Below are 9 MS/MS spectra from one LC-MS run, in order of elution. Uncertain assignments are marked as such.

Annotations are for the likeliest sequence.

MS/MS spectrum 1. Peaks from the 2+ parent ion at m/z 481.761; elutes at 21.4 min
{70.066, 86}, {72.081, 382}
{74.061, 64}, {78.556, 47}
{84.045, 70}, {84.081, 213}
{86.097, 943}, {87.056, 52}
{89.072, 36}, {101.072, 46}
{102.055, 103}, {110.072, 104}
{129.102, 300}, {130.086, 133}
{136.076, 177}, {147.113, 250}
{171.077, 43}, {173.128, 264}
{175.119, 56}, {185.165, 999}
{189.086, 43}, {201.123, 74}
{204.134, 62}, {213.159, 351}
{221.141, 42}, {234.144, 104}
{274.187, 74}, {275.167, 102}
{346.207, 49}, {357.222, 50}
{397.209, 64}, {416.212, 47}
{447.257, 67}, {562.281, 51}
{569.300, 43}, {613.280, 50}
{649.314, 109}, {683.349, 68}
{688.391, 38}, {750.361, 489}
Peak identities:
  147.113 y1
  204.134 y2
  346.207 y4
  447.257 y5
  562.281 y6
  649.314 y7
  750.361 y8
  213.159 b2
  129.102 y1-H2O
  130.086 y1-NH3
  416.212 y9-H2O^2+
  185.165 a2
  171.077 int. TS-H2O
  189.086 int. TS
  72.081 imm. V
  74.061 imm. T
  84.081 imm. K-NH3
  86.097 imm. L/I
Top hit: LVTSDTAAGK [99%]
Share of listed intensity explained: 72% | Protein: E3 ubiquitin-protein ligase RNF135 (RNF135, Q8IUD6)
Probable co-eluting peptide: SIRPDNM[+15.9949]SEYSK/3 at m/z 481.56, with b2 201.123, y2 234.144, b3 357.222, y3 397.209, b5 569.300, y5 613.280, b6 683.349

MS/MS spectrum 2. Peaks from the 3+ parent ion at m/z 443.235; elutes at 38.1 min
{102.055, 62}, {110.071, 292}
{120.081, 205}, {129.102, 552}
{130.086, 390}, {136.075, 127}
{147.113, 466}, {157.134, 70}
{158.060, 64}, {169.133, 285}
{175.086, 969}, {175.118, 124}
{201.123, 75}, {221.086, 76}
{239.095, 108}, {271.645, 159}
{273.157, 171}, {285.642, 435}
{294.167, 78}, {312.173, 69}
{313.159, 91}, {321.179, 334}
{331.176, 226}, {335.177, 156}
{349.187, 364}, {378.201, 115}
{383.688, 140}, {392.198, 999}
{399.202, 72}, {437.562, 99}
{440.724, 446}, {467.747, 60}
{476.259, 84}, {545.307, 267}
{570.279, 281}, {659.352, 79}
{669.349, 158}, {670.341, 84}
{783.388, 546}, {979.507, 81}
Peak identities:
  175.118 y1
  545.307 y5
  273.157 y5^2+
  659.352 y6
  669.349 b7
  783.388 b8
  378.201 y7-NH3^2+
  437.562 parent-NH3^3+
Top hit: SGISPNLNVVDGR [60%]

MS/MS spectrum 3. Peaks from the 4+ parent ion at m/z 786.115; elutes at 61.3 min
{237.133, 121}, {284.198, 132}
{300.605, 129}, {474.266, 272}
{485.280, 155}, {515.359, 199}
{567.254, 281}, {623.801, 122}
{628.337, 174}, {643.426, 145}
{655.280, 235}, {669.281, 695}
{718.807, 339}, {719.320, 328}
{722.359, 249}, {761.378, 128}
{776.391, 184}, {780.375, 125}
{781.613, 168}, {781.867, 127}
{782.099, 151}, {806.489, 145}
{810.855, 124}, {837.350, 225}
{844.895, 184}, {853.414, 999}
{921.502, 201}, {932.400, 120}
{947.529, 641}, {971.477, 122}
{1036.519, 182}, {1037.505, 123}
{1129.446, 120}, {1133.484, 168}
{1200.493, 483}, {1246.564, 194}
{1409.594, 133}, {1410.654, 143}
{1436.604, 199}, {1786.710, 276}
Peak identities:
  515.359 y4
  643.426 y5
  806.489 y6
  921.502 y7
  761.378 y12^2+
  853.414 y14^2+
  971.477 y16^2+
  837.350 b6
  1129.446 b8
  1200.493 b9
  669.281 b10^2+
  1436.604 b11
  718.807 b11^2+
  810.855 b13^2+
  932.400 b15^2+
  844.895 y14-NH3^2+
  781.613 parent-H2O^4+
  781.867 parent-NH3^4+
  237.133 int. HV
Top hit: SREYWDYEAHVPSWGNQDDYQLVRK [90%]
Share of listed intensity explained: 52% | Protein: Casein kinase II subunit alpha' (CSNK2A2, P19784)

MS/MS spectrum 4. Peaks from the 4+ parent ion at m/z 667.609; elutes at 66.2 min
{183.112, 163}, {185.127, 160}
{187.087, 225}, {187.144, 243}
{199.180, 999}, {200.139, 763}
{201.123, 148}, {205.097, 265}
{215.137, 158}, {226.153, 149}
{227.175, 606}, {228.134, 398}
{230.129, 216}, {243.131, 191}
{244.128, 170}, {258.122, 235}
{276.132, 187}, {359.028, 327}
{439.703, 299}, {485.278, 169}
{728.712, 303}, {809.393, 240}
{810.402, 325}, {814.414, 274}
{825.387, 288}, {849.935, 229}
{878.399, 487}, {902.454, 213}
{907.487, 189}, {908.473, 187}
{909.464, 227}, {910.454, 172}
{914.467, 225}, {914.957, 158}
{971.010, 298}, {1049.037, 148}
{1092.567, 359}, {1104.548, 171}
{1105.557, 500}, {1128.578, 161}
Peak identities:
  902.454 y9
  849.935 y15^2+
  914.467 y16^2+
  971.010 y17^2+
  1049.037 y19^2+
  1092.567 y20^2+
  728.712 y20^3+
  814.414 y22^3+
  227.175 b2
  199.180 a2
  244.128 int. SGV
Top hit: LLAWSGVLEWQEKPKPASVDANTK [90%]
Share of listed intensity explained: 34% | Protein: Mediator of RNA polymerase II transcription subunit 25 (MED25, Q71SY5)

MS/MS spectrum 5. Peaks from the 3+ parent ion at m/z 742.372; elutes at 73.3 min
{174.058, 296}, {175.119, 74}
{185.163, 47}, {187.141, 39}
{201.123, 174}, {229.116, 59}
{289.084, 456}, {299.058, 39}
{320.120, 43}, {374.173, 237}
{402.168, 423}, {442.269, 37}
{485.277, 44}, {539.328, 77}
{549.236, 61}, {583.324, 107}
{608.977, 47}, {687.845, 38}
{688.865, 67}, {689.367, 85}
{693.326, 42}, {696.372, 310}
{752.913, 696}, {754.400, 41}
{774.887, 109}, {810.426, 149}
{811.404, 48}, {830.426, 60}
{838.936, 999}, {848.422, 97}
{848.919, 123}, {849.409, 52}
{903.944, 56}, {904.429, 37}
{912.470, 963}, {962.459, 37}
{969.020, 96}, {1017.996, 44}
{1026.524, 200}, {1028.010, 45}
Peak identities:
  583.324 y11^2+
  696.372 y13^2+
  752.913 y14^2+
  810.426 y15^2+
  838.936 y16^2+
  912.470 y17^2+
  969.020 y18^2+
  1026.524 y19^2+
  174.058 b1
  289.084 b2
  402.168 b3
  549.236 b4
  830.426 y16-NH3^2+
  374.173 a3
  201.123 int. DL-CO
  229.116 int. DL
Top hit: [+42.0106]-MDLFGDLPEPERSPRPAAGK [90%]
Share of listed intensity explained: 79% | Protein: Integrin-linked kinase-associated serine/threonine phosphatase 2C (ILKAP, Q9H0C8)

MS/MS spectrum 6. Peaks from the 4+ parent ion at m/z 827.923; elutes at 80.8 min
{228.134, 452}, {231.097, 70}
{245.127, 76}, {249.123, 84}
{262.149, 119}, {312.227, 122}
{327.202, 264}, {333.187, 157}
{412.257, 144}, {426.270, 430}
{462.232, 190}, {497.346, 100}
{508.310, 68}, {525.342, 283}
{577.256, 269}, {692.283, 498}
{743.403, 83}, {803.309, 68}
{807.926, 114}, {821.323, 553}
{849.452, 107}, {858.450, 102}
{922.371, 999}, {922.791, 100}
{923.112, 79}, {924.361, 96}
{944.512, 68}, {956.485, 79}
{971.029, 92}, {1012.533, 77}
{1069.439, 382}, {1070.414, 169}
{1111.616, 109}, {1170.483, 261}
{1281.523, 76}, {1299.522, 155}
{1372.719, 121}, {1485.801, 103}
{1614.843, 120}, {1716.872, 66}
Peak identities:
  262.149 y2
  333.187 y3
  462.232 y4
  577.256 y5
  692.283 y6
  821.323 y7
  922.371 y8
  1069.439 y9
  1170.483 y10
  1299.522 y11
  312.227 b3
  426.270 b4
  525.342 b5
  245.127 y2-NH3
  803.309 y7-H2O
  1281.523 y11-H2O
  508.310 b5-NH3
  1111.616 b20-H2O^2+
  497.346 a5
  228.134 int. IN
  231.097 int. ET
  249.123 int. TF
  327.202 int. VIN
Top hit: VVINVPIFKDKNTPSPFIETFTEDDEASR [90%]
Share of listed intensity explained: 77% | Protein: Glutamate--cysteine ligase catalytic subunit (GCLC, P48506)

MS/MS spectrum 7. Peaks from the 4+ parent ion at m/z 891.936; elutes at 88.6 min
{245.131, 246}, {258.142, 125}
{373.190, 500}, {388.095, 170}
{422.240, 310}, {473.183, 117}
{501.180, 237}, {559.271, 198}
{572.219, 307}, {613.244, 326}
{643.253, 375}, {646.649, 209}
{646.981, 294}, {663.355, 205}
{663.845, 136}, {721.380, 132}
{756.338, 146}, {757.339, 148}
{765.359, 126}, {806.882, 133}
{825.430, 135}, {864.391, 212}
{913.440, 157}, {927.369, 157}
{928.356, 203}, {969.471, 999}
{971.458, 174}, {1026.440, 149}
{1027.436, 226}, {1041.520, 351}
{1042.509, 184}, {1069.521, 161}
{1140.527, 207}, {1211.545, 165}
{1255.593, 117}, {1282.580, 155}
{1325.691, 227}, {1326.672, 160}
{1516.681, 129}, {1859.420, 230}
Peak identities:
  422.240 y3
  1325.691 y10
  663.355 y10^2+
  806.882 y13^2+
  864.391 y14^2+
  969.471 y16^2+
  646.649 y16^3+
  245.131 b2
  373.190 b3
  559.271 b4
  1041.520 b8
  258.142 y2-NH3
  613.244 int. PLDGDD
  646.981 y16^3+ 13C
Top hit: MLQWPKEQPFGEGVPLDGDDPEHIQWIFQK [90%]
Share of listed intensity explained: 49% | Protein: NEDD8-activating enzyme E1 catalytic subunit (UBA3, Q8TBC4)

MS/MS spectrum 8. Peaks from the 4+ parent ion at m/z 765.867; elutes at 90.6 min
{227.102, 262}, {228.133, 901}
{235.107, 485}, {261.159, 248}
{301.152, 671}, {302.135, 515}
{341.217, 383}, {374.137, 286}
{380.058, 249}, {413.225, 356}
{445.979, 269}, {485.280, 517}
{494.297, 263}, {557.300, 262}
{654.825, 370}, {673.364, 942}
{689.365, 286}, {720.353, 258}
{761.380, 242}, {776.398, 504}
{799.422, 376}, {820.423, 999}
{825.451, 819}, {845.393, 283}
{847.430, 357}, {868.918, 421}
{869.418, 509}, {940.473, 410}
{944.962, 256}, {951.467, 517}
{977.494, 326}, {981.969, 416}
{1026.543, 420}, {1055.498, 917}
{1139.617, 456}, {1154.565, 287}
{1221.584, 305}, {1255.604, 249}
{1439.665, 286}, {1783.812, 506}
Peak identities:
  673.364 y6
  820.423 y7
  951.467 y8
  654.825 b12^2+
  1439.665 b13
  720.353 b13^2+
  868.918 b16^2+
  981.969 b18^2+
  1055.498 b19^2+
  1154.565 b11-NH3
  374.137 int. PEM[+15.9949]
  869.418 b16^2+ 13C
Top hit: SADVEKLADELHMPSLPEM[+15.9949]MFGDNVLR [90%]
Share of listed intensity explained: 36% | Protein: TIP41-like protein (TIPRL, O75663)
Probable co-eluting peptide: NIILEEGKEILVGDVGQTVDDPYATFVK/4 at m/z 766.40, with b2 228.133, b3 341.217, y4 494.297, y7 825.451, y8 940.473, b9 1026.543

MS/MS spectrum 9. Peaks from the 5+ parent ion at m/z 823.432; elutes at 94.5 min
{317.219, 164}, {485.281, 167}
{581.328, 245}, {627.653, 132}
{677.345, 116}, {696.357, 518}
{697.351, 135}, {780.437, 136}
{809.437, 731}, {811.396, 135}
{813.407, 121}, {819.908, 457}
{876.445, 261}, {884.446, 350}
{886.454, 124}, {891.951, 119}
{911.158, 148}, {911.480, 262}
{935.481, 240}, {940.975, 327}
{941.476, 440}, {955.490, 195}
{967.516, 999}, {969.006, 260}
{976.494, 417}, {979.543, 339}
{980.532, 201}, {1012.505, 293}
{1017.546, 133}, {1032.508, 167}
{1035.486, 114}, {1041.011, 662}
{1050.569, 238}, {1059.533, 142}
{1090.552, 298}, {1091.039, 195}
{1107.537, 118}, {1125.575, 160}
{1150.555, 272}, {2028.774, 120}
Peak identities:
  317.219 y3
  581.328 y5
  696.357 y6
  809.437 y7
  979.543 y9
  1050.569 y10
  967.516 y18^2+
  677.345 b12^2+
  819.908 b15^2+
  876.445 b16^2+
  940.975 b17^2+
  627.653 b17^3+
  976.494 b18^2+
  1041.011 b19^2+
  1090.552 b20^2+
  697.351 b13-NH3^2+
  811.396 b15-NH3^2+
  1032.508 b19-NH3^2+
  941.476 b17^2+ 13C
Top hit: LYAVHQEGNKNVGLDIEAEVPAVKDMLEAGILDTYLGK [90%]
Share of listed intensity explained: 64% | Protein: T-complex protein 1 subunit theta (CCT8, P50990)

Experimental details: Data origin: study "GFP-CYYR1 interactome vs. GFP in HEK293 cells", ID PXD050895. The sample under study is from Homo sapiens. Recorded for this sample: strain: HEK293; material: cell lysate; extract: GFP-Trap affinity pull-down. Cleaved with trypsin. Instrument: Q Exactive HF-X (fragmentation by HCD).